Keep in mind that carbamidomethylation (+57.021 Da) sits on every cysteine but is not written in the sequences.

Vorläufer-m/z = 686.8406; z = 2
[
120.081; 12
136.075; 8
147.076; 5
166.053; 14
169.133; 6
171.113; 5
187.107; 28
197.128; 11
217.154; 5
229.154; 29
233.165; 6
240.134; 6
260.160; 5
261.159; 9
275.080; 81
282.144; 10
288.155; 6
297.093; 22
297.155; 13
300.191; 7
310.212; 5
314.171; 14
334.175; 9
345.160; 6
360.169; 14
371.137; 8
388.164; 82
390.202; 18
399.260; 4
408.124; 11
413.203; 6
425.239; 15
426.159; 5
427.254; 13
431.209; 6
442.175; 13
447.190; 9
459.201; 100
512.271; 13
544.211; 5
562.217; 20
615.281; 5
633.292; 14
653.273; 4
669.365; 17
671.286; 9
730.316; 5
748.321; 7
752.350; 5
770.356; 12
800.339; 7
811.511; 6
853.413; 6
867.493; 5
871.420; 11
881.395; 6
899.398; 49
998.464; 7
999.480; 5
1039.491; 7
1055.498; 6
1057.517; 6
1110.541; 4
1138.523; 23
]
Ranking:
1. SDIPVIDPTM[Oxidation]TPA: 0.85
2. none of these: 0.15
Mods: oxidation on M10; Monoisotopic mass: 1371.6592 Da; Error: +5.4 ppm; Explained intensity: 10%; Bonds covered: 7 of 12; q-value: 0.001; From protein: Glucose-6-phosphate isomerase (pgi, A0A857A934); Measured neutral mass: 1371.667 Da; Specificity: one end was not made by the enzyme
Interpreted peaks: y2 = 187.107; y3 = 288.155; y6 = 633.292; y7 = 748.321; y10 = 1057.517; b4 = 413.203; b5 = 512.271; y6-H2O = 615.281

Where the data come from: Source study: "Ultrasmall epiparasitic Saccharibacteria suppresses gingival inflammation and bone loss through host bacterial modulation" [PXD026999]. Species sampled: Schaalia odontolytica. Recorded for this sample: material: cell wall; medium: brain heart infusion (BHI) broth; time: 24 h growth; extract: mutanolysin-released cell wall proteins. Proteolysis: trypsin. The mass spectrometer used for acquisition was Orbitrap Fusion.